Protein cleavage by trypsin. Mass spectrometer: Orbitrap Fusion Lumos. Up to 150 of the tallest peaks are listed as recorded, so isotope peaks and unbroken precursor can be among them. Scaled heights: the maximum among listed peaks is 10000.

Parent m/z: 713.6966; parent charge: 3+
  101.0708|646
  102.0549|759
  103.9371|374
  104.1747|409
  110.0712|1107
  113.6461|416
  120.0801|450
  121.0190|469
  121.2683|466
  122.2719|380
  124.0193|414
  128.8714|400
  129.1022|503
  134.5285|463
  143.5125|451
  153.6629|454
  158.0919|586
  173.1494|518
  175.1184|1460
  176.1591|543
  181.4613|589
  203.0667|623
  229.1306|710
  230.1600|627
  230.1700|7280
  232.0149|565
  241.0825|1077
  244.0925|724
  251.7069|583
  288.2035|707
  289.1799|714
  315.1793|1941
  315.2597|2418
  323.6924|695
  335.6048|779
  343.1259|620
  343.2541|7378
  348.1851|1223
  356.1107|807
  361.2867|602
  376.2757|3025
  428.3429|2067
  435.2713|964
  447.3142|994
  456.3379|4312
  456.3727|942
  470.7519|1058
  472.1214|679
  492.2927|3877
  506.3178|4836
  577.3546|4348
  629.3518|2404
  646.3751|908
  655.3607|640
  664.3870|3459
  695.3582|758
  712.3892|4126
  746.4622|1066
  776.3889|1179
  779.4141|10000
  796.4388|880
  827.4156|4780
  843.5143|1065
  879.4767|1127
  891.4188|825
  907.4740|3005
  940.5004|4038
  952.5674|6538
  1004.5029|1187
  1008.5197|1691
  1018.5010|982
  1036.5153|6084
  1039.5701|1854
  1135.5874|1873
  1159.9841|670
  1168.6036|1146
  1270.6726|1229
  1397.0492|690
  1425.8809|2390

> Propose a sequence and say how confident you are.
(tmt)-LYASDQEVLDM(ox)HGFLR
Conf.: 0.99

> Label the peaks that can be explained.
175.1184: y1
288.2035: y2
435.2713: y3
492.2927: y4
629.3518: y5
315.1793: y5++
776.3889: y6
891.4188: y7
1004.5029: y8
343.2541: b1
506.3178: b2
577.3546: b3
664.3870: b4
779.4141: b5
907.4740: b6
1036.5153: b7
1135.5874: b8
158.0919: y1-NH3
712.3892: y6-CH4SO
827.4156: y7-CH4SO
940.5004: y8-CH4SO
1039.5701: y9-CH4SO
1168.6036: y10-CH4SO
646.3751: b4-H2O
1018.5010: b7-H2O
315.2597: a1
879.4767: a6
1008.5197: a7
203.0667: internal SD
244.0925: internal DQ
101.0708: immonium Q
102.0549: immonium E
110.0712: immonium H
120.0801: immonium F
230.1700: cleaved tag